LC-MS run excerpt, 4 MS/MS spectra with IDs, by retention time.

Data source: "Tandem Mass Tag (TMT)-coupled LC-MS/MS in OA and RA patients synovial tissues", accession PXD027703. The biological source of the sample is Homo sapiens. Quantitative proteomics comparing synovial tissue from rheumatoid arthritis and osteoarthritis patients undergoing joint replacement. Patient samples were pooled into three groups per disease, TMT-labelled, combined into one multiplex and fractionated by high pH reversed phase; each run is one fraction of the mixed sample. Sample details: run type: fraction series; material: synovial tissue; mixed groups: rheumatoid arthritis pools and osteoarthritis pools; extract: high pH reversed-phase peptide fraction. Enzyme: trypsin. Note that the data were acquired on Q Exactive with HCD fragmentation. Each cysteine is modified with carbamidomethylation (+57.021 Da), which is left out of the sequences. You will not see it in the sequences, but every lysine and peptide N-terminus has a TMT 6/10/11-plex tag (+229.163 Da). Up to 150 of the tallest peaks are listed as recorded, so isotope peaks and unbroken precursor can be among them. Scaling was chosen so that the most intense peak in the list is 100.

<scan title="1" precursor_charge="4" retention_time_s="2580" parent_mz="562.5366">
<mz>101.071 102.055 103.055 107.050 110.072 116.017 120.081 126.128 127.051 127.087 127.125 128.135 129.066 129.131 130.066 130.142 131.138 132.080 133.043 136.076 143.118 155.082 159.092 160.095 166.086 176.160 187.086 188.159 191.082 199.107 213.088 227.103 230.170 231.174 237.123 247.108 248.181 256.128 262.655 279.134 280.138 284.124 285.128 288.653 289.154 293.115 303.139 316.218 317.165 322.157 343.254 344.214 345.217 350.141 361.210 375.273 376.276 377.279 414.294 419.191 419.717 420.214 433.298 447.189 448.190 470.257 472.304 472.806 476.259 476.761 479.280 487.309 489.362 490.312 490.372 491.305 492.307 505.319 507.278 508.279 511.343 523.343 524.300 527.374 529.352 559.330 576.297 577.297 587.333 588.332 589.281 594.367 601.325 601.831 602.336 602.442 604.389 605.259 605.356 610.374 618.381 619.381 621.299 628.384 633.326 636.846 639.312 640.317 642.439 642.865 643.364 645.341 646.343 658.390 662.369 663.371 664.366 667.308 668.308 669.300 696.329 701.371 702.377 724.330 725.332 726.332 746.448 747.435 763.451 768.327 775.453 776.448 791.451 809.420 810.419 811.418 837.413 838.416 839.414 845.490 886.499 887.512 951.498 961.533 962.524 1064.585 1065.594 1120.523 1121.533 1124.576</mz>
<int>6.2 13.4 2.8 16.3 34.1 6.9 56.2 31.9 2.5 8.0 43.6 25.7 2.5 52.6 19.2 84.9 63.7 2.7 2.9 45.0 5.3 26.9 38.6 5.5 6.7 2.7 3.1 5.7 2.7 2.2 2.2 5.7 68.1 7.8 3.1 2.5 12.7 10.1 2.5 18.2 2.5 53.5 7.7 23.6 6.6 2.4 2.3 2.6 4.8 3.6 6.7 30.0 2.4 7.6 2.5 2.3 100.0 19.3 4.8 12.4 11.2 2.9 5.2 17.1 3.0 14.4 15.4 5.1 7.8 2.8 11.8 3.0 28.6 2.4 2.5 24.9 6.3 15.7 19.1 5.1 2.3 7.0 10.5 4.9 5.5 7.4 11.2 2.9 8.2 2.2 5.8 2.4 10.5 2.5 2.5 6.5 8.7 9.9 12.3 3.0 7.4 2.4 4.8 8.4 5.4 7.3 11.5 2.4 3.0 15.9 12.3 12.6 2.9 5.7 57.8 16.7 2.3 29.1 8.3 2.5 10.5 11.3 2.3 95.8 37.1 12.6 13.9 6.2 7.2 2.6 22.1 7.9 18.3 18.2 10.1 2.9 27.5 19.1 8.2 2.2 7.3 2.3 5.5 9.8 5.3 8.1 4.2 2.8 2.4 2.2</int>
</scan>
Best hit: NYCGLPGEYWLGNDK isolated at M+3 [0.99]
Calculated mass: 2243.1087 Da
Explained intensity: 63%
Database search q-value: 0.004
Fragment assignments: 102.06 (imm E), 126.13 (reporter ion), 127.09 (internal PG-CO), 127.13 (reporter ion), 128.14 (reporter ion), 129.13 (reporter ion), 130.14 (reporter ion), 131.14 (reporter ion), 133.04 (imm C(cam)), 136.08 (imm Y), 155.08 (internal PG), 159.09 (imm W), 160.10 (imm W M+1), 230.17 (intact tag), 231.17 (intact tag M+1), 284.12 (internal PGE), 285.13 (internal PGE M+1), 293.12 (internal EY), 316.22 (a1+), 344.21 (b1+), 345.22 (b1+ M+1), 376.28 (y1+), 377.28 (y1+ M+1), 447.19 (internal PGEY), 448.19 (internal PGEY M+1), 479.28 (a2+), 491.31 (y2+), 492.31 (y2+ M+1), 507.28 (b2+), 508.28 (b2+ M+1), 587.33 (y3-H2O+), 588.33 (y3-H2O+ M+1), 639.31 (a3+), 640.32 (a3+ M+1), 645.34 (y4-NH3+), 646.34 (y4-NH3+ M+1), 662.37 (y4+), 663.37 (y4+ M+1), 667.31 (b3+), 668.31 (b3+ M+1), 724.33 (b4+), 725.33 (b4+ M+1), 726.33 (b4+ M+2), 775.45 (y5+), 809.42 (a5+), 810.42 (a5+ M+1), 811.42 (a5+ M+2), 837.41 (b5+), 838.42 (b5+ M+1), 839.41 (b5+ M+2), 961.53 (y6+), 1120.52 (b8+), 1121.53 (b8+ M+1)

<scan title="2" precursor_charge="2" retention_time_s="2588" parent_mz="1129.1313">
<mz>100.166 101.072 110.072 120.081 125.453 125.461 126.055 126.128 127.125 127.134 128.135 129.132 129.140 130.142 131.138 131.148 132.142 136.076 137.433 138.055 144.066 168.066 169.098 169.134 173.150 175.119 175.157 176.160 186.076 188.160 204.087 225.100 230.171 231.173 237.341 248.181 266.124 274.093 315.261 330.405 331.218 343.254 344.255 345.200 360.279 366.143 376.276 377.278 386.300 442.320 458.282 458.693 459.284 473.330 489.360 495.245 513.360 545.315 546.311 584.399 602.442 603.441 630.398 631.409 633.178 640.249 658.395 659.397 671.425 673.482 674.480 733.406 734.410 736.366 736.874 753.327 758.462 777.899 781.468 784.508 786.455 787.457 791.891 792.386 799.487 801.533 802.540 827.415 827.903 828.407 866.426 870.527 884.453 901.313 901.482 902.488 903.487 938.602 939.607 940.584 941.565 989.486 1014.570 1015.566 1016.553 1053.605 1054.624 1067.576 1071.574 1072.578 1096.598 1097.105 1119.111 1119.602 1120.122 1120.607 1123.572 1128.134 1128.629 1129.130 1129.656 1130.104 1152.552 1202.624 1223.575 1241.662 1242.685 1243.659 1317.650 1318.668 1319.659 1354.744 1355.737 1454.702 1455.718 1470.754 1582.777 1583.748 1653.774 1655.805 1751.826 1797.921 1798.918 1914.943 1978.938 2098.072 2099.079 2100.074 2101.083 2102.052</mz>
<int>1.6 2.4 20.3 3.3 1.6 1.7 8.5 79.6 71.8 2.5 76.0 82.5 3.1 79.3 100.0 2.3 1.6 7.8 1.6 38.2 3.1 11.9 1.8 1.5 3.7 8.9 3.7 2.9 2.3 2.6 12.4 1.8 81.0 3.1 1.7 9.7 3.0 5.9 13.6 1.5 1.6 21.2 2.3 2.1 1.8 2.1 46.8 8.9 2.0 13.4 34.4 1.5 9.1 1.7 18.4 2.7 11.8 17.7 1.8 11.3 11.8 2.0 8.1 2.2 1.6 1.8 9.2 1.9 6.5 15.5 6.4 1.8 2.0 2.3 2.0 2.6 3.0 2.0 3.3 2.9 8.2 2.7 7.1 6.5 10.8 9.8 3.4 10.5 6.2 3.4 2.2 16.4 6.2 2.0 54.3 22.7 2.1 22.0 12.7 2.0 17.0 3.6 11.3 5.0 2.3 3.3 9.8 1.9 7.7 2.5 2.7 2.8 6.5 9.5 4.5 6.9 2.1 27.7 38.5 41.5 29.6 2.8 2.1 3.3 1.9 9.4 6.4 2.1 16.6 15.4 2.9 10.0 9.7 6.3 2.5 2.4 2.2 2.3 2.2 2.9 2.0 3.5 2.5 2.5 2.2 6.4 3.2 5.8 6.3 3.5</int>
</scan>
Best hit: LDSLQDIGMDHQALLK isolated at M+2 [0.99]
Calculated mass: 2254.2397 Da
Explained intensity: 73%
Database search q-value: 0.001
Fragment assignments: 101.07 (imm Q), 110.07 (imm H), 126.13 (reporter ion), 127.13 (reporter ion), 127.13 (reporter ion), 128.14 (reporter ion), 129.13 (reporter ion), 129.14 (reporter ion), 130.14 (reporter ion), 131.14 (reporter ion), 131.15 (reporter ion), 132.14 (reporter ion M+1), 230.17 (intact tag), 231.17 (intact tag M+1), 266.12 (internal HQ), 315.26 (a1+), 343.25 (b1+), 344.26 (b1+ M+1), 376.28 (y1+), 377.28 (y1+ M+1), 458.28 (b2+), 459.28 (b2+ M+1), 489.36 (y2+), 545.32 (b3+), 602.44 (y3+), 603.44 (y3+ M+1), 630.40 (a4+), 658.40 (b4+), 659.40 (b4+ M+1), 673.48 (y4+), 674.48 (y4+ M+1), 758.46 (a5+), 784.51 (y5-NH3+), 786.46 (b5+), 787.46 (b5+ M+1), 791.89 (b12++), 792.39 (b12++ M+1), 801.53 (y5+), 802.54 (y5+ M+1), 827.42 (b13++), 884.45 (b6-NH3+), 901.48 (b6+), 902.49 (b6+ M+1), 903.49 (b6+ M+2), 938.60 (y6+), 939.61 (y6+ M+1), 1014.57 (b7+), 1015.57 (b7+ M+1), 1053.61 (y7+), 1071.57 (b8+), 1072.58 (b8+ M+1), 1119.11 (precursor-H2O++), 1128.13 (precursor++), 1128.63 (precursor++ M+1), 1129.13 (precursor++ M+2), 1202.62 (b9+), 1317.65 (b10+), 1354.74 (y10+), 1355.74 (y10+ M+1), 1454.70 (b11+), 1582.78 (b12+)

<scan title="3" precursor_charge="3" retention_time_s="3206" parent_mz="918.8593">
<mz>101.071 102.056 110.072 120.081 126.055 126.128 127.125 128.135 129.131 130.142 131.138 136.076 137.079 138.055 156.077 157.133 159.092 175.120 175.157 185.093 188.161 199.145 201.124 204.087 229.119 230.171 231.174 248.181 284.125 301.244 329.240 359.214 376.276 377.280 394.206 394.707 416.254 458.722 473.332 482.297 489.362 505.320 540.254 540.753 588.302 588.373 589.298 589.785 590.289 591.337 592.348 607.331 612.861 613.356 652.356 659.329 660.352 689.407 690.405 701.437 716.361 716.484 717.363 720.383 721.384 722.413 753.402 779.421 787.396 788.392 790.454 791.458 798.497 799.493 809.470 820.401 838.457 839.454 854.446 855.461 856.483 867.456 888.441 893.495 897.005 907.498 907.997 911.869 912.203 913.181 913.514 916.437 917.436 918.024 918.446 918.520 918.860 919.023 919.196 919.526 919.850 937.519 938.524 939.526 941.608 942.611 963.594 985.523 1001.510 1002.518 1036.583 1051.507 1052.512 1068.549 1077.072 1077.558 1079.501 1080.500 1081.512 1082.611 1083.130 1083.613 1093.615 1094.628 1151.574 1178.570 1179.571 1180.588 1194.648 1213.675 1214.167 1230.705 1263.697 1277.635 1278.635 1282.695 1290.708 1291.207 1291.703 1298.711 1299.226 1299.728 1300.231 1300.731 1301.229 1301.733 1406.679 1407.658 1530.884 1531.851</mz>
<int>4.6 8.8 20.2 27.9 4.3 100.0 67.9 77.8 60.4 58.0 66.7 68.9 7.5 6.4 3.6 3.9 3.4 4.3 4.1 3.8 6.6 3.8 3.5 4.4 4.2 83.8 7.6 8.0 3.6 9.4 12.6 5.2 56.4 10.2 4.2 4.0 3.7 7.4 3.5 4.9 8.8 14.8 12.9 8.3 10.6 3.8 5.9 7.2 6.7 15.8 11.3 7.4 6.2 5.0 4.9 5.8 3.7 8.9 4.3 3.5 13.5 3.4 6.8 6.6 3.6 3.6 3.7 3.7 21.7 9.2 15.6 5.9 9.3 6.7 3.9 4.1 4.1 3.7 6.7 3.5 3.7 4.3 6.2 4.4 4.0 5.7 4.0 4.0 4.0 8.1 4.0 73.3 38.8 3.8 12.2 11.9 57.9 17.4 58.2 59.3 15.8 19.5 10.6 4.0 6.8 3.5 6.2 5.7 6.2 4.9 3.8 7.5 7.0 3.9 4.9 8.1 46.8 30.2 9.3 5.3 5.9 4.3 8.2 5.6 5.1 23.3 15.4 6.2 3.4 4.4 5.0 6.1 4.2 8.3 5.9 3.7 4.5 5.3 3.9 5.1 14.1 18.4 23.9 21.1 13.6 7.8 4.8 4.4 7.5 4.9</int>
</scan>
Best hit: VFDEFKPLVEEPQNLIK with a sodium ion in place of a proton (+21.982 Da); the site is not settled [0.90]
Fragment assignments: 101.07 (imm Q), 102.06 (imm E), 120.08 (imm F), 126.13 (reporter ion), 127.13 (reporter ion), 128.14 (reporter ion), 129.13 (reporter ion), 130.14 (reporter ion), 131.14 (reporter ion), 230.17 (intact tag), 231.17 (intact tag M+1), 301.24 (a1+), 329.24 (b1+), 376.28 (y1+), 377.28 (y1+ M+1), 489.36 (y2+), 591.34 (b3+), 612.86 (b6++), 652.36 (y9-NH3++), 716.48 (y4+), 720.38 (b4+), 721.38 (b4+ M+1), 839.45 (a5+), 867.46 (b5+), 907.50 (b11++), 908.00 (b11++ M+1), 913.18 (precursor-NH3+++), 913.51 (precursor-NH3+++ M+1), 918.86 (precursor+++), 919.20 (precursor+++ M+1), 919.53 (precursor+++ M+2), 941.61 (y6+), 942.61 (y6+ M+1), 1068.55 (b14-NH3++), 1077.07 (b14++), 1082.61 (y14++), 1213.68 (y16++), 1214.17 (y16++ M+1), 1530.88 (y11+)

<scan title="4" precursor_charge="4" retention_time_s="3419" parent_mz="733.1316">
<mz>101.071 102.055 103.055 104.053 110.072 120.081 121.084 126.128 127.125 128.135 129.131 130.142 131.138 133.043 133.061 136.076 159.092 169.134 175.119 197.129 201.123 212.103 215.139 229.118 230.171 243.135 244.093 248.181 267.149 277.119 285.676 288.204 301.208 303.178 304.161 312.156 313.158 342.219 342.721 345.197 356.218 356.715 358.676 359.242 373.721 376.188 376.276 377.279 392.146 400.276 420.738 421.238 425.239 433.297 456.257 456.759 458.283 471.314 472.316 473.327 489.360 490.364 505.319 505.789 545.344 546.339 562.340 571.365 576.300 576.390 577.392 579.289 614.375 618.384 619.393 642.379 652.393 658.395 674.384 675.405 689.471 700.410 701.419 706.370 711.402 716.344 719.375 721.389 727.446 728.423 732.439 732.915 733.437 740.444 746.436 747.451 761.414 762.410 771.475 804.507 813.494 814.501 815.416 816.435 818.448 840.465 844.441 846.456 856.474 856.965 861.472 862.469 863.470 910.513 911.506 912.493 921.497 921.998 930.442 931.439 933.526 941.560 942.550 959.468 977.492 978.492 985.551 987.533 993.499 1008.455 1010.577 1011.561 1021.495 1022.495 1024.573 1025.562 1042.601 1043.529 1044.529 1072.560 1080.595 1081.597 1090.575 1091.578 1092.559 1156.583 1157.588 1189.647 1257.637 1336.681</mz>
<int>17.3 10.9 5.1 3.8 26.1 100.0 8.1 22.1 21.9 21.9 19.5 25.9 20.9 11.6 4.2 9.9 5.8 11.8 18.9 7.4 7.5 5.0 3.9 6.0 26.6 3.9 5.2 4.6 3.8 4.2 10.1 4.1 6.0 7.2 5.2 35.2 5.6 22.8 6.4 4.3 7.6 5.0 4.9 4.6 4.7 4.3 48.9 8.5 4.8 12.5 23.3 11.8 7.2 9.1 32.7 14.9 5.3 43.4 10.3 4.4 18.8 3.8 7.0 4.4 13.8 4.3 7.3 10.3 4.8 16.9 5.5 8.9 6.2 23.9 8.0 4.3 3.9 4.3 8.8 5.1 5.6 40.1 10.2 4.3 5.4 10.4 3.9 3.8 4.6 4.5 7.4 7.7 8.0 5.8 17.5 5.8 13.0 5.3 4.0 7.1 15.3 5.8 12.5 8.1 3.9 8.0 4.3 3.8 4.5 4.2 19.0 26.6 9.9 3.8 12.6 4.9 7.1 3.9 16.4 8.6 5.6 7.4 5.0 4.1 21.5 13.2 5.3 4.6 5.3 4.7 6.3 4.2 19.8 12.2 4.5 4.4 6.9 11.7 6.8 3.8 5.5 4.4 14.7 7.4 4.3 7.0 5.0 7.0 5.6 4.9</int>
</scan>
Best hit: AVAFQDCPVDLFFVLDTSESVALR isolated at M+1 [0.99]
Calculated mass: 2927.4942 Da
Explained intensity: 48%
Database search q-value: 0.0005
Fragment assignments: 101.07 (imm Q), 102.06 (imm E), 120.08 (imm F), 121.08 (imm F M+1), 126.13 (reporter ion), 127.13 (reporter ion), 128.14 (reporter ion), 129.13 (reporter ion), 130.14 (reporter ion), 131.14 (reporter ion), 133.04 (imm C(cam)), 175.12 (y1+), 230.17 (intact tag), 288.20 (y2+), 301.21 (b1+), 312.16 (internal PVD), 313.16 (internal PVD M+1), 342.22 (y3-NH3+), 359.24 (y3+), 376.19 (internal DLF), 400.28 (b2+), 425.24 (internal PVDL), 471.31 (b3+), 472.32 (b3+ M+1), 545.34 (y5+), 618.38 (b4+), 619.39 (b4+ M+1), 674.38 (y6+), 719.38 (internal PVDLFF), 728.42 (b5-H2O+), 746.44 (b5+), 761.41 (y7+), 762.41 (y7+ M+1), 844.44 (b6-NH3+), 861.47 (b6+), 862.47 (y8+), 863.47 (y8+ M+1), 959.47 (y9-H2O+), 977.49 (y9+), 978.49 (y9+ M+1), 993.50 (a7+), 1021.50 (b7+), 1022.50 (b7+ M+1), 1072.56 (y10-H2O+), 1090.58 (y10+), 1091.58 (y10+ M+1), 1189.65 (y11+)